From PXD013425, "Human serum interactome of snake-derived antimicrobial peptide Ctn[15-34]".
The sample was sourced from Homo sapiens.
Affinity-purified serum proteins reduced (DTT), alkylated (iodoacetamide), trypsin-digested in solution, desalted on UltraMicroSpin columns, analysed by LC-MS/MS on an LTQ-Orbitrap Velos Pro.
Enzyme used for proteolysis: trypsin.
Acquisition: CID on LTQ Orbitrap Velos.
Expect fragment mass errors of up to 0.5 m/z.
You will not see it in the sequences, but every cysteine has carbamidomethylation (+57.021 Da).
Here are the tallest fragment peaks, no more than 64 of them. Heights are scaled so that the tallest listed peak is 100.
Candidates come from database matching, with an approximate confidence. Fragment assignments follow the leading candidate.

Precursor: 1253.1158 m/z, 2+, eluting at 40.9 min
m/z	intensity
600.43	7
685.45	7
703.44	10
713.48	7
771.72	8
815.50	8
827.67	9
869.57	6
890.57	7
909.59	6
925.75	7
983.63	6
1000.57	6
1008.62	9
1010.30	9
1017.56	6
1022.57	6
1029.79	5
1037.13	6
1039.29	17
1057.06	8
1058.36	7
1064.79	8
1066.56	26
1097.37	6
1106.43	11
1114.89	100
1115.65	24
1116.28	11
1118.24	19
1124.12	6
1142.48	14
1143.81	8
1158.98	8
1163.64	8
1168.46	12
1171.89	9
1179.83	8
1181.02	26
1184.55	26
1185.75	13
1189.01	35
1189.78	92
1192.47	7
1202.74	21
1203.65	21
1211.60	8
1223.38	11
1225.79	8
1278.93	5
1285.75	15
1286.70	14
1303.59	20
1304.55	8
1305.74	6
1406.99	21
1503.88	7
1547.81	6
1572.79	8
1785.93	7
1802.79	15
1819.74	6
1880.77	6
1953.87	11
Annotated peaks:
* 600.43 = b4
* 703.44 = y6
* 713.48 = b5
* 815.50 = y7-17
* 1000.57 = b8
* 1008.62 = b17(2+)
* 1114.89 = b19(2+)
* 1184.55 = y10-18
* 1189.01 = b10
* 1202.74 = y10
* 1285.75 = b11-18
* 1286.70 = b11-18+i
* 1303.59 = b11
* 1304.55 = b11+i
* 1572.79 = b13
* 1785.93 = b15-17
* 1802.79 = b15
Candidates, best first:
1. WIYHLTEGSTDLRTEGRPDMK	confident, 99%
Modified residues: none
Calculated mass: 2504.2118 Da
Explained intensity: 36%
Bonds covered: 9 of 20
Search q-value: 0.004
Protein: Apolipoprotein M (APOM, O95445)
Position in protein: 100-120
Organism: Homo sapiens
Observed mass: 2504.217 Da
Order not shown by the fragments: W1-H4, T6-G8, S9-T10, L12-R13, T14-E15, G16-R17, P18-D19, M20-K21